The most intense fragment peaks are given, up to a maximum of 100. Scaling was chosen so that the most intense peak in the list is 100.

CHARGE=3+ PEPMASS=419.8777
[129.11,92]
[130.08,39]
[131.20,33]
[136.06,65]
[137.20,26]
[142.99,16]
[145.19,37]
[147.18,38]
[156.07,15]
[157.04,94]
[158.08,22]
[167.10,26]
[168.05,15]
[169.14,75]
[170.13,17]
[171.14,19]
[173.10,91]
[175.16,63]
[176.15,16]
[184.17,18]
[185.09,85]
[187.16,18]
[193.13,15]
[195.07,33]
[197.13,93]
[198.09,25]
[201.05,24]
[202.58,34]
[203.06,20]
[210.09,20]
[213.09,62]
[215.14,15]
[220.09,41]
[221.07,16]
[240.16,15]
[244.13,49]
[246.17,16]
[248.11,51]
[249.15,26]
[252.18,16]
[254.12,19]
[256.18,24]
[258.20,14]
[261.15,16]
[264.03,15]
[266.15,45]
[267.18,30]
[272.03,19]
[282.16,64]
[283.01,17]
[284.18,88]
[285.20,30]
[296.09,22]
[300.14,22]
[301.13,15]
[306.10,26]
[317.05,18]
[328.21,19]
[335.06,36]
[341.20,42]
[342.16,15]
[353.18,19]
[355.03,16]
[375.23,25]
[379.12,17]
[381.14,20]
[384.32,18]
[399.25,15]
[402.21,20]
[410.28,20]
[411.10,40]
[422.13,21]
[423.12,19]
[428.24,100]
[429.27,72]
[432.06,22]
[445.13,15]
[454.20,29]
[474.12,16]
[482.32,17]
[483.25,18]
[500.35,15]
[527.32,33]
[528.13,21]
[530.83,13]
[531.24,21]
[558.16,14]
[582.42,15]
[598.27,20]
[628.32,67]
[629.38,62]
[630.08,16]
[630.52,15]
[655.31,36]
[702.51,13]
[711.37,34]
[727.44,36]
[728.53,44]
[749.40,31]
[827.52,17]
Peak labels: 147.18 y1 +K, 284.18 y2 +H, 341.20 y3 +G, 428.24 y4 +S, 527.32 y5 +V, 628.32 y6 +T, 727.44 y7 +V, 248.11 b2 +SC(+57.02), 335.06 b3 +S, 531.24 b5 +PV, 129.11 y1-H2O, 220.09 a2
Interpretation: SC(+57.02)SPVVTVSGHK (prob. 0.99)
Modified residues: carbamidomethylation on C2; Error: -5.6 ppm; Intensity explained: 21%; Neutral mass: 1256.611 Da; Order not fixed by the main ion series: S1-C2, P4-V5

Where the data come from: Sample: Prymnesium parvum. Conditions of this sample: strain: 12B1; material: lyophilized cell pellet; extract: tryptic peptides (urea/SDS lysate). Proteolysis was carried out with trypsin. Acquired on Orbitrap Fusion with HCD. The fragment scans are low resolution (about ±0.5 m/z).